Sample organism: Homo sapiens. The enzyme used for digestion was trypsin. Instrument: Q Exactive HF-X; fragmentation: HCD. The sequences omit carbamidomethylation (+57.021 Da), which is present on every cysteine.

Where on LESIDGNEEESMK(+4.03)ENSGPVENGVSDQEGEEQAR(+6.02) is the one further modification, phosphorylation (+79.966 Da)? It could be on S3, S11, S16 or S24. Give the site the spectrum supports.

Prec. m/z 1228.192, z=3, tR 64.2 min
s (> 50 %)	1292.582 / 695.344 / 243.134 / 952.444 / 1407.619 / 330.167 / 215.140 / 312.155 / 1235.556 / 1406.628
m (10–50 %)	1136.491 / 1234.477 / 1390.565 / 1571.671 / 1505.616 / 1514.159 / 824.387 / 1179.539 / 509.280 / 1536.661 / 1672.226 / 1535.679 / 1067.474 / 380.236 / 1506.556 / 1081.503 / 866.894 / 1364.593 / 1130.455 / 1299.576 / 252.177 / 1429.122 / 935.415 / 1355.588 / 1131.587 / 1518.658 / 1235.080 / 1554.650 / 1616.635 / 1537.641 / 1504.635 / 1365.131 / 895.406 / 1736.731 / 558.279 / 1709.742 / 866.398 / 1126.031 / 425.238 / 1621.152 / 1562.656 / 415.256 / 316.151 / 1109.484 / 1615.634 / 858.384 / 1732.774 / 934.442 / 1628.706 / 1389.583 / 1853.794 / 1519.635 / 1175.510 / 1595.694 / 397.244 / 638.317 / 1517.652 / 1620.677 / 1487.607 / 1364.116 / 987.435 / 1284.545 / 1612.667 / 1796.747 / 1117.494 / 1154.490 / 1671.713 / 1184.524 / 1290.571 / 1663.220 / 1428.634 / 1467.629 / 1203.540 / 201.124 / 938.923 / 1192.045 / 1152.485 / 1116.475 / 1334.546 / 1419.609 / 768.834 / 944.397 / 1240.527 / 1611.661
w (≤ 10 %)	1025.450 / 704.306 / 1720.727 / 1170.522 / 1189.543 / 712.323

What is seen for y10 at 1234.477, y12 at 1390.565 and b17 at 1853.794 fits S24 and does not fit S16. ion(s): y10 at 1234.477, y12 at 1390.565 and b15 at 1709.742 | fits: S24 | does not fit: S11. The assignment to S24 agrees with b3 at 330.167, y10 at 1234.477 and y12 at 1390.565, while the assignment to S3 does not. S24 is the modified position, so the peptide reads LESIDGNEEESMK(+4.03)ENSGPVENGVS(+79.97)DQEGEEQAR(+6.02).

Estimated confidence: 0.99
Explained peaks: 201.124 -> SI internal, 215.140 -> a2, 243.134 -> b2, 252.177 -> y2, 312.155 -> b3-H2O, 316.151 -> SID internal, 330.167 -> b3, 380.236 -> y3, 425.238 -> b4-H2O, 509.280 -> y4, 558.279 -> b5, 638.317 -> y5, 695.344 -> y6, 712.323 -> b7-NH3, 824.387 -> y7, 858.384 -> b8, 866.398 -> y16-H3PO4(2+), 866.894 -> y16-H3PO4(2+) M+1, 934.442 -> y8-H2O, 935.415 -> y8-NH3, 952.444 -> y8, 987.435 -> b9, 1025.450 -> b19(2+), 1067.474 -> y9, 1116.475 -> b10, 1126.031 -> y21-H3PO4(2+), 1136.491 -> y10-H3PO4, 1175.510 -> b22(2+), 1234.477 -> y10, 1235.080 -> y23-H3PO4(2+), 1235.556 -> y11-H3PO4, 1240.527 -> y22(2+), 1292.582 -> y12-H3PO4, 1299.576 -> y24-H3PO4(2+), 1334.546 -> b12, 1364.116 -> y25-H3PO4(2+), 1390.565 -> y12, 1406.628 -> y13-H3PO4, 1407.619 -> y13-H3PO4 M+1, 1428.634 -> y26-H3PO4(2+), 1514.159 -> y28-H3PO4(2+), 1535.679 -> y14-H3PO4, 1554.650 -> y28-NH3(2+), 1571.671 -> y29-H3PO4(2+), 1595.694 -> b14, 1611.661 -> y29-H2O(2+), 1615.634 -> y14-H2O, 1616.635 -> y14-NH3, 1620.677 -> y29(2+), 1671.713 -> y31-H3PO4(2+), 1672.226 -> y31-H3PO4(2+) M+1, 1709.742 -> b15, 1720.727 -> y31(2+), 1853.794 -> b17